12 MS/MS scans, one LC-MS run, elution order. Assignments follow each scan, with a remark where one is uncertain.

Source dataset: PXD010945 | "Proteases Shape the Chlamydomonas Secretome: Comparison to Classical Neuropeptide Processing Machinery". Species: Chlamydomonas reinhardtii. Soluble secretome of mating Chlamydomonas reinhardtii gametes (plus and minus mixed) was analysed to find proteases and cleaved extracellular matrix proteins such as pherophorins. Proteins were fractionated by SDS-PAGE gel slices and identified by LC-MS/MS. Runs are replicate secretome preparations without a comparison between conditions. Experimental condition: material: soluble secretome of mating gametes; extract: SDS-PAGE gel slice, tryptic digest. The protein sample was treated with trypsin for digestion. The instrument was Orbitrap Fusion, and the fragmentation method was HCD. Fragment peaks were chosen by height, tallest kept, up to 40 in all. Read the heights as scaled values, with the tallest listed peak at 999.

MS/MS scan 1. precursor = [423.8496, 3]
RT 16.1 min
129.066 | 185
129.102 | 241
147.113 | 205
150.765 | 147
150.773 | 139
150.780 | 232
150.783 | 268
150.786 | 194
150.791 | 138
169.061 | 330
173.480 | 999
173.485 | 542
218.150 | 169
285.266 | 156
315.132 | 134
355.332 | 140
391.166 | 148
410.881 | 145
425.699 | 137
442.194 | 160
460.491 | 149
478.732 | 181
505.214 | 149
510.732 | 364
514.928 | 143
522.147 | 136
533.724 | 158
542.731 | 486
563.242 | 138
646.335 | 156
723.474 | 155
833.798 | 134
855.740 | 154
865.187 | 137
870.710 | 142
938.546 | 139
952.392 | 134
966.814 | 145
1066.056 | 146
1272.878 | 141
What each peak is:
147.113  y1 +K
218.150  y2 +A
442.194  y7(2+)
542.731  y10(2+) +GGS
129.102  y1-18
952.392  y8-18
505.214  y9-18(2+)
510.732  y10-64(2+)
533.724  y10-18(2+)
169.061  b2-17
First choice: GQGGSM(+15.99)HM(+15.99)FSAK
Match confidence: 90%
Mods: oxidation on M6 and oxidation on M8
Chemical formula: C51H80N16O18S2
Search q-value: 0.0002
Protein's organism: Chlamydomonas reinhardtii

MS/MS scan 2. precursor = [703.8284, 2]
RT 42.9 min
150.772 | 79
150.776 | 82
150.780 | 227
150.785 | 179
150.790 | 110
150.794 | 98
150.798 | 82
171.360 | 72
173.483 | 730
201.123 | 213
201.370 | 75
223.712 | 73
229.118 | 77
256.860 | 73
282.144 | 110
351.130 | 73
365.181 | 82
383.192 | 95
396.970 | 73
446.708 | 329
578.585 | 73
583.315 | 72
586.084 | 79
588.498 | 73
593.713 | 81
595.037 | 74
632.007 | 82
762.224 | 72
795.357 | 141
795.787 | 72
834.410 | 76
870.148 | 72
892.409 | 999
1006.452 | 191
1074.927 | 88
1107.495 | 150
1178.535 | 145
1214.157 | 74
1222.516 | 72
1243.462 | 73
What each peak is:
795.357  y6
892.409  y7 +P
446.708  y7(2+)
1006.452  y8 +N
1107.495  y9 +T
1178.535  y10 +A
229.118  b2 +EV
282.144  b3-18
383.192  b4-18
201.123  a2
First choice: EVATNPQFNAC(+57.02)R
Match confidence: 90%
Mods: carbamidomethylation on C11
Chemical formula: C58H91N19O20S
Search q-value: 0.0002
Protein's organism: Chlamydomonas reinhardtii

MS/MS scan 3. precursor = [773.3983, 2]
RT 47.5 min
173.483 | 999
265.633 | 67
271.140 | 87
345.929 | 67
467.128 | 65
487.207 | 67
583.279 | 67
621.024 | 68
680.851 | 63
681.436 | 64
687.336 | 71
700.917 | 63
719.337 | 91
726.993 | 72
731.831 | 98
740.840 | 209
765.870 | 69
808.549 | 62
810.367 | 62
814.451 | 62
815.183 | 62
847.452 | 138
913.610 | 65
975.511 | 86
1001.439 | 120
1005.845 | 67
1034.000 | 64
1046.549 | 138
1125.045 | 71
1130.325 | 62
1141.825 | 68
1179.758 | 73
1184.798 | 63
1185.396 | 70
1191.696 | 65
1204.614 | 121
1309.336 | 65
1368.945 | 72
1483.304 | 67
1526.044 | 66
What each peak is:
847.452  y9
975.511  y10 +Q
1046.549  y11 +A
1204.614  y13 +SA
271.140  b4
First choice: AGAAASAAQSTAAAAVEK
Match confidence: 90%
Mods: none
Chemical formula: C63H108N20O25
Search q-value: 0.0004
Protein's organism: Chlamydomonas reinhardtii

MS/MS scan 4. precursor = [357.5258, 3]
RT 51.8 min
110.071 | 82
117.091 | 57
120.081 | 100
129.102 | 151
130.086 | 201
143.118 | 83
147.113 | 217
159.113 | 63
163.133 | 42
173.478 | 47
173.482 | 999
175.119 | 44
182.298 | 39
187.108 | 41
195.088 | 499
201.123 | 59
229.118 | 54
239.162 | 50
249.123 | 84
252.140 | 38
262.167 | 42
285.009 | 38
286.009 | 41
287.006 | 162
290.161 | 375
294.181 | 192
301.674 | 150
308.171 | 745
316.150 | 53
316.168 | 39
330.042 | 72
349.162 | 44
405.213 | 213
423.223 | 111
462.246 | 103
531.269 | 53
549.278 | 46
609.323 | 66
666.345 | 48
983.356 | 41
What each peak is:
147.113  y1 +K
294.181  y2 +F
423.223  y3 +E
609.323  y5 +SV
666.345  y6 +G
195.088  b2 +HG
308.171  b3 +I
462.246  b5 +PG
549.278  b6 +S
129.102  y1-18
130.086  y1-17
405.213  y3-18
290.161  b3-18
531.269  b6-18
159.113  internal SV-28
187.108  internal SV
201.123  internal VE-28
229.118  internal VE
316.150  internal SVE
110.071  imm H
120.081  imm F
First choice: HGIPGSVEFK
Match confidence: 99%
Mods: none
Chemical formula: C49H75N13O14
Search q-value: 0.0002

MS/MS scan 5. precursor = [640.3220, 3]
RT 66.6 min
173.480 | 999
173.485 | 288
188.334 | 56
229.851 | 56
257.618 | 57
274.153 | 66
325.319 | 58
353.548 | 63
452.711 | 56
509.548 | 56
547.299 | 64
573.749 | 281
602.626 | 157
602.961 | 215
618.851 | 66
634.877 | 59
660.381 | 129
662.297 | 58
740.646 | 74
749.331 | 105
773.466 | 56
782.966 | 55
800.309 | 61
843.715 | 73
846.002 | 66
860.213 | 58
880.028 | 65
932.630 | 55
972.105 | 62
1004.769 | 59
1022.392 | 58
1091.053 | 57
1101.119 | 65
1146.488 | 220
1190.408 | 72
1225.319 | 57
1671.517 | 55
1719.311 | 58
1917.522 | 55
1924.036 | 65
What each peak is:
662.297  y6
749.331  y7 +S
1146.488  y11
573.749  y11(2+)
602.626  y17(3+)
660.381  b6
773.466  b7 +I
602.961  y17(3+) M+1
First choice: LPQLAHIPDGQSGEEAEK
Match confidence: 60%
Could also be: none of these (confidence 40%)

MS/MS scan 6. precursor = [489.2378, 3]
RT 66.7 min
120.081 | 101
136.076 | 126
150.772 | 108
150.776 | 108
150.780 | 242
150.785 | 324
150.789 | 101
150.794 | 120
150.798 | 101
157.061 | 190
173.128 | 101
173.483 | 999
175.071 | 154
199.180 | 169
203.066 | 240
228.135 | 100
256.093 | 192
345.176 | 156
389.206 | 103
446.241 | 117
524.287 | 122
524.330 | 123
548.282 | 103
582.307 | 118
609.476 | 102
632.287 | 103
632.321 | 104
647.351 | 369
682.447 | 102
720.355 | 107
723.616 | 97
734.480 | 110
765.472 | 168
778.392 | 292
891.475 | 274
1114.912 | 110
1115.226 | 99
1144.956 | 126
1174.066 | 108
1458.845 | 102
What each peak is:
548.282  y4
647.351  y5 +V
778.392  y6 +M
891.475  y7 +L
446.241  y7(2+)
524.287  y9(2+) +GV
632.321  y11(2+) +DT
203.066  b2 +SD
175.071  a2
136.076  imm Y
First choice: SDDTGVLMVTHYK
Match confidence: 99%
Mods: none
Chemical formula: C63H100N16O22S
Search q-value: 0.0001
Protein's organism: Chlamydomonas reinhardtii

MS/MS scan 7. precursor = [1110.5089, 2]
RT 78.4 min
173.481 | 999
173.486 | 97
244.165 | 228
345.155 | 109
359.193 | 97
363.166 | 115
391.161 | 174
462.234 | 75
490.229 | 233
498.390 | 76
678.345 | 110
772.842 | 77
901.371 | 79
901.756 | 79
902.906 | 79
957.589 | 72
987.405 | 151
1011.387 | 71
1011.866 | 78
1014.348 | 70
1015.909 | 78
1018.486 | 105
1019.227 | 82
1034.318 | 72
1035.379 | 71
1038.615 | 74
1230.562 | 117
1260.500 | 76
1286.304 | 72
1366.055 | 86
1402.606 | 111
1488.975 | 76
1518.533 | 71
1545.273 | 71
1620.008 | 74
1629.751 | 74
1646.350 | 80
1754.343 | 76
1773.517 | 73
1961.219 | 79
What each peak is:
244.165  y2 +PK
359.193  y3 +D
678.345  y6 +GYV
1018.486  y10
1230.562  y12 +PD
1402.606  y14 +GD
391.161  b4
490.229  b5 +V
363.166  a4
462.234  a5
First choice: ADGFVVQTGDPDGPADGYVDPK
Match confidence: 90%
Mods: none
Chemical formula: C97H142N24O36
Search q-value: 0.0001
Protein's organism: Chlamydomonas reinhardtii

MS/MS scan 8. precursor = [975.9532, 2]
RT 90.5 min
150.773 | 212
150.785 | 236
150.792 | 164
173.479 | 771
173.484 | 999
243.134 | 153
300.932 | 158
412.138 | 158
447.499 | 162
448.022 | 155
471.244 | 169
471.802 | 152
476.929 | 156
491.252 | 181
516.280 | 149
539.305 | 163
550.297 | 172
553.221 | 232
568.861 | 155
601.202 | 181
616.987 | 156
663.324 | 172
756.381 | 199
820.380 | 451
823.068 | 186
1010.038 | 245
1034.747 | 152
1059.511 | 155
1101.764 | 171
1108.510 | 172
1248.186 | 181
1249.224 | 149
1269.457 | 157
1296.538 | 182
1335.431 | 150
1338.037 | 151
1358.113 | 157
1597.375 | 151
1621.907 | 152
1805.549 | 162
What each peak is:
553.221  y4
820.380  y7 +PGL
1296.538  y11
243.134  b2 +LE
471.244  b4 +ID
756.381  y7-64
First choice: LEIDLAEAEM(+15.99)PGLM(+15.99)AC(+57.02)R
Match confidence: 90%
Mods: oxidation on M10, oxidation on M14 and carbamidomethylation on C16
Chemical formula: C80H135N21O29S3
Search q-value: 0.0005
Protein's organism: Chlamydomonas reinhardtii

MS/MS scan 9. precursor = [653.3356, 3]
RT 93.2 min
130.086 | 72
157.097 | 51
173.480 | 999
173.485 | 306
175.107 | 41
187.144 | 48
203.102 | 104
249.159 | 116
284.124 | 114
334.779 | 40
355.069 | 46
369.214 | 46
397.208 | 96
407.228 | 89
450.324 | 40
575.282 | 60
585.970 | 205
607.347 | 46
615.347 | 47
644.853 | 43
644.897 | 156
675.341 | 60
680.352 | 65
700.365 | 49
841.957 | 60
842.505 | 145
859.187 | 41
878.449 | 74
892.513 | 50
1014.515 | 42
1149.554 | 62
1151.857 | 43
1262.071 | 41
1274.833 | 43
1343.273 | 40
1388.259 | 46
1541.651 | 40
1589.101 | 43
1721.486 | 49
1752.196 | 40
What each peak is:
407.228  y3 +PYK
1149.554  y9
575.282  y9(2+)
680.352  y11(2+) +PL
878.449  y15(2+)
585.970  y15(3+)
203.102  b2 +TT
130.086  y1-17
175.107  a2
First choice: TTPGELPLPWSEKDPYK
Match confidence: 90%
Mods: none
Chemical formula: C91H136N20O28
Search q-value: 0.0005
Protein's organism: Chlamydomonas reinhardtii

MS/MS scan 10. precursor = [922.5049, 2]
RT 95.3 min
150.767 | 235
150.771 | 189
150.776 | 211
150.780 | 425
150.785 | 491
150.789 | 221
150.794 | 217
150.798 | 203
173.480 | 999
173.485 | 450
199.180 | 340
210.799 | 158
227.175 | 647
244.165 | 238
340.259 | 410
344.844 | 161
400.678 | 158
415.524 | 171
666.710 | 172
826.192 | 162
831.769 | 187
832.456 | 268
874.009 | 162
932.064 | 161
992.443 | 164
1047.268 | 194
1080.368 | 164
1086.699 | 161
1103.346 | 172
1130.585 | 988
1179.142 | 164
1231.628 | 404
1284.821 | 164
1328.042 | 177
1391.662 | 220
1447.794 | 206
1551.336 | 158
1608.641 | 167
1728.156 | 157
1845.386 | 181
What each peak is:
244.165  y2 +PK
832.456  y8
1130.585  y11 +PSN
1231.628  y12 +T
1391.662  y13 +C(+57.02)
227.175  b2 +LL
340.259  b3 +I
199.180  a2
First choice: LLILC(+57.02)TPSNPTGAVYPK
Match confidence: 90%
Mods: carbamidomethylation on C5
Chemical formula: C84H138N20O24S
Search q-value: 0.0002
Protein's organism: Chlamydomonas reinhardtii

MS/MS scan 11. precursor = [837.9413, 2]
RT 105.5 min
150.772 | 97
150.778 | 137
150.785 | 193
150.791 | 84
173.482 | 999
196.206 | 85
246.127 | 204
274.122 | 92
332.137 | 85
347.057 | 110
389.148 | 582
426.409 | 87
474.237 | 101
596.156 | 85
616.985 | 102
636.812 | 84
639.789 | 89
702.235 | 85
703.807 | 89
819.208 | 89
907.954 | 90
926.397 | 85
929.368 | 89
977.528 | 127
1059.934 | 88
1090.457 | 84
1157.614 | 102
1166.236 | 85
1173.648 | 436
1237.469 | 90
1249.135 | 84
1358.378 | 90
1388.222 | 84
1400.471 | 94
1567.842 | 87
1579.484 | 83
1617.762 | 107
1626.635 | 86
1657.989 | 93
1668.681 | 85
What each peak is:
977.528  y8
1173.648  y10 +PV
274.122  b2 +C(+57.02)L
389.148  b3 +D
246.127  a2
First choice: C(+57.02)LDIPVLVTEQYPK
Match confidence: 90%
Mods: carbamidomethylation on C1
Chemical formula: C76H123N17O23S
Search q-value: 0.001
Protein's organism: Chlamydomonas reinhardtii

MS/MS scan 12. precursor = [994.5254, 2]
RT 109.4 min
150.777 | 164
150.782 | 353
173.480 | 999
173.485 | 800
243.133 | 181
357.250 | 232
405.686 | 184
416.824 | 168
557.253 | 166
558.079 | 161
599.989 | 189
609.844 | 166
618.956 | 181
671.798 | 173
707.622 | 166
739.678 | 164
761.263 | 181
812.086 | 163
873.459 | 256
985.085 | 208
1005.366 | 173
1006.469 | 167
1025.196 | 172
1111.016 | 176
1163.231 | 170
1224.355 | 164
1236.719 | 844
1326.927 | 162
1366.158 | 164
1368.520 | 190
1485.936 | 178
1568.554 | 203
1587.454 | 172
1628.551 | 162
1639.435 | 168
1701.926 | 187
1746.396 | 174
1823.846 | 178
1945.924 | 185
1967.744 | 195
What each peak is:
357.250  y3 +PIK
1236.719  y11
873.459  y15(2+)
243.133  b2 +EI
First choice: EIFM(+15.99)SQPNLLELEAPIK
Match confidence: 60%
Could also be: none of these (confidence 40%)